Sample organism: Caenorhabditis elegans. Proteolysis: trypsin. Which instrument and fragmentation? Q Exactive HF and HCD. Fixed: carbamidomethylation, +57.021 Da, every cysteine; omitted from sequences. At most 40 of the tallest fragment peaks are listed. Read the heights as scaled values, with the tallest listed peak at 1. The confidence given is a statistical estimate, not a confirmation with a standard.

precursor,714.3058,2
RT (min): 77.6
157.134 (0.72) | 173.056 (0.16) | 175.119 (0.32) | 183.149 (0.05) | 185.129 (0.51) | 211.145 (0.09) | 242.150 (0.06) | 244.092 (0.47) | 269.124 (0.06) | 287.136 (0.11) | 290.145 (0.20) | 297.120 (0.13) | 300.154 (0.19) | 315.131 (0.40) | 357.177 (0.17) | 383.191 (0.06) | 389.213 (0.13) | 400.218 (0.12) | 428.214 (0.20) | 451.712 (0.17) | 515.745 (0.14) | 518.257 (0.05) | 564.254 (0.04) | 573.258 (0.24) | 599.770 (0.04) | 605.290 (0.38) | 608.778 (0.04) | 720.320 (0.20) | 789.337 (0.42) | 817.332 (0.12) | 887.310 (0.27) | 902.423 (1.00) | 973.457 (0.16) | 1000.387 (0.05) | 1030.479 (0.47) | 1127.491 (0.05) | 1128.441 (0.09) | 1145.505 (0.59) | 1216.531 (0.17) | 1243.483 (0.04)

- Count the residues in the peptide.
  Number of residues: 13.

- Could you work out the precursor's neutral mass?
  The expression (m/z − 1.00728) × 2 evaluates to 1426.597 Da.

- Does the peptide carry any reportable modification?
  Yes, phosphorylation on S7.

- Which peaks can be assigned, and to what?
  y1 +R at 175.119, y2 +D at 290.145, y3 +V at 389.213, y4 +E at 518.257, y5 +S at 605.290, y6 +D at 720.320, y7 +S[+79.9663] at 887.310, y8 +L at 1000.387, y11 +DGA at 1243.483, b2 +IA at 185.129, b3 +D at 300.154, b4 +G at 357.177, b5 +A at 428.214, y7-H3PO4 at 789.337, y8-H3PO4 at 902.423, y8-H3PO4++ at 451.712, y9-H3PO4 at 973.457, y10-H3PO4 at 1030.479, y10-H3PO4++ at 515.745, y11-H3PO4 at 1145.505, y11-H3PO4++ at 573.258, y12-H3PO4 at 1216.531, y12-H3PO4++ at 608.778, a2 at 157.134, a5 at 400.218, int DG at 173.056, int GAL at 242.150, int ADG at 244.092, int ADGA at 315.131

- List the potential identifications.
  IADGALS[+79.9663]DSEVDR - 0.99

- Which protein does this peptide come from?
  LNS2/PITP domain-containing protein (lpin-1, Q9XXT5), residues 310 to 322.